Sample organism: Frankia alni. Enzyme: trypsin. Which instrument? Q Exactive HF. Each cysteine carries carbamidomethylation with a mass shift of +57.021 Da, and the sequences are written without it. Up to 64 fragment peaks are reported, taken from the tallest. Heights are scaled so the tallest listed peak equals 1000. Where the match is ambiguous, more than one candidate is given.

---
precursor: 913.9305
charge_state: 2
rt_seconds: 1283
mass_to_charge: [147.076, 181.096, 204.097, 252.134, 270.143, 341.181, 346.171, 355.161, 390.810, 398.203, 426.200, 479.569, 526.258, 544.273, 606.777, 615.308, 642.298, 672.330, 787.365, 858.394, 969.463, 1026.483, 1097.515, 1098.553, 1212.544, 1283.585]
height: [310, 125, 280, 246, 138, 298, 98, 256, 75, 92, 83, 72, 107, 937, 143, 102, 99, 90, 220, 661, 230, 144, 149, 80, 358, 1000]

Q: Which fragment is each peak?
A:
147.08	y1 +Q
204.10	y2 +G
346.17	y4 +AA
615.31	y7 +APT
969.46	y11
544.27	b6
672.33	b8 +GA
858.39	b10 +DA
1026.48	b12 +PA
1097.52	b13 +A
1212.54	b14 +D
606.78	b14 2+
1283.59	b15 +A
642.30	b15 2+
341.18	b4-NH3
526.26	b6-H2O
252.13	internal APT-H2O
270.14	internal APT
355.16	internal ADAP
398.20	internal PTAAG
426.20	internal PAADA

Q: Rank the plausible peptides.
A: KAASADGADAPAADAPTAAGQ
Estimated confidence: 0.99

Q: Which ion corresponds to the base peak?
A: You are looking at b15 at m/z 1283.585, which corresponds to the first 15 residues (KAASADGADAPAADA), charge 1+.

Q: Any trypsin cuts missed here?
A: Missed sites: 1, after K1.